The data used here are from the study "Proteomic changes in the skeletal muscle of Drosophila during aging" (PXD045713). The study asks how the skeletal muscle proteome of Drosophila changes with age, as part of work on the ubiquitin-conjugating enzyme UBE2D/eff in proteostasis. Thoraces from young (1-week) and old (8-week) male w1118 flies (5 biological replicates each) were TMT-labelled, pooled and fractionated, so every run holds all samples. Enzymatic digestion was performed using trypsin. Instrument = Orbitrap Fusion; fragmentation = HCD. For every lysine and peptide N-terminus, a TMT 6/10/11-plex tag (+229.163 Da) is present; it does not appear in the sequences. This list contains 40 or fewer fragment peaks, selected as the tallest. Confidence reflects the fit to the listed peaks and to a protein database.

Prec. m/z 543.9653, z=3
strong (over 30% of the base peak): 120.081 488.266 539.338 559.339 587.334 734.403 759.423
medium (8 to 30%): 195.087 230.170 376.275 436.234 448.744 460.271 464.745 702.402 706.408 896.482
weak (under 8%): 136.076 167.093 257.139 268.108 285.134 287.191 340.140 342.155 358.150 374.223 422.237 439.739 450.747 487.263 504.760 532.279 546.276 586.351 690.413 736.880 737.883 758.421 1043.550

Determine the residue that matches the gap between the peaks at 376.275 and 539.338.
The gap comes to 163.063. The residue that fits is tyrosine (Y), residue mass 163.063.

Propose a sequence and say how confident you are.
GSNVFHGYYK [0.99]

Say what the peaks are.
y1 +K 376.275
y2 +Y 539.338
y3 +Y 702.402
y4 +G 759.423
y5 +H 896.482
y5++ 448.744
y6 +F 1043.550
b1 +G 287.191
b2 +S 374.223
b3 +N 488.266
b4 +V 587.334
b5 +F 734.403
b6++ +H 436.234
b7++ +G 464.745
b8++ +Y 546.276
a3 460.271
a4 559.339
a5 706.408
int HG-CO 167.093
int HG 195.087
int FH-CO 257.139
int FH 285.134
int FHG 342.155
int HGY 358.150
immonium F 120.081
immonium Y 136.076
tag ion 230.170

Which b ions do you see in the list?
b1, b2, b3, b4, b5, b6, b7 and b8.

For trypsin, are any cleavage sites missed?
None.